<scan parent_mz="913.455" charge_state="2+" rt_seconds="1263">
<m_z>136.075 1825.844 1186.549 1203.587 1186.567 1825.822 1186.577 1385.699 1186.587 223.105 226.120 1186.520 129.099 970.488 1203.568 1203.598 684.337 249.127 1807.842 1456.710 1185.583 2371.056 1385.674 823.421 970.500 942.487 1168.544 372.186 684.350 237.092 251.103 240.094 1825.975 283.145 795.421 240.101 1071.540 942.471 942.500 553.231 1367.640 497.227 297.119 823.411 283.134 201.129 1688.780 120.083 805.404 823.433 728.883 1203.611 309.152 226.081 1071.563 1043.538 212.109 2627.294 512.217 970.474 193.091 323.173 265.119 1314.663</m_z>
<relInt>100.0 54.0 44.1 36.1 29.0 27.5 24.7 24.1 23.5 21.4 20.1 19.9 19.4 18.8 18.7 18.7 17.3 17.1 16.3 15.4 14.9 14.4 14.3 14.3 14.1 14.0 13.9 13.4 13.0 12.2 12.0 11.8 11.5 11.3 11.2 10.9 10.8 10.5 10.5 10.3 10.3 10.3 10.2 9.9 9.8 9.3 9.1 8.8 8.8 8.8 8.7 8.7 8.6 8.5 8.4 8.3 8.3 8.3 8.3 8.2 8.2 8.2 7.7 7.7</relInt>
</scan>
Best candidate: EFLRNYFTDKAASYT
Certainty: 99%
Elemental formula: C84H120N20O26
Intensity explained: 37%
Bonds covered: 8 of 14
From protein: Desmoglein-2 (DSG2, Q14126)
Residues: 770-784
Neutral mass: 1824.895 Da
Peaks accounted for:
m/z 283.134: y2
m/z 512.217: y5
m/z 823.411: b6
m/z 970.474: b7
m/z 1071.540: b8
m/z 1186.549: b9
m/z 1314.663: b10
m/z 1385.674: b11
m/z 1456.710: b12
m/z 728.883: b12(2+)
m/z 265.119: y2-18
m/z 372.186: b3-18
m/z 805.404: b6-18
m/z 1168.544: b9-18
m/z 1367.640: b11-18
m/z 684.337: b11-18(2+)
m/z 1688.780: b14-18
m/z 249.127: a2
m/z 795.421: a6
m/z 942.487: a7
m/z 1043.538: a8
m/z 120.083: F immonium
m/z 136.075: Y immonium

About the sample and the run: The material is from Homo sapiens. Sample details: run type: fraction series; strain: IHW09061; material: HLA-homozygous B lymphoblastoid cells; medium: RPMI with 15% fetal bovine serum and sodium pyruvate; extract: HLA-DQ-bound peptides (SPVL3 antibody affinity eluate); fraction: RP-HPLC fraction 22. The peptides were analyzed without enzymatic digestion. These spectra were measured on TripleTOF 5600.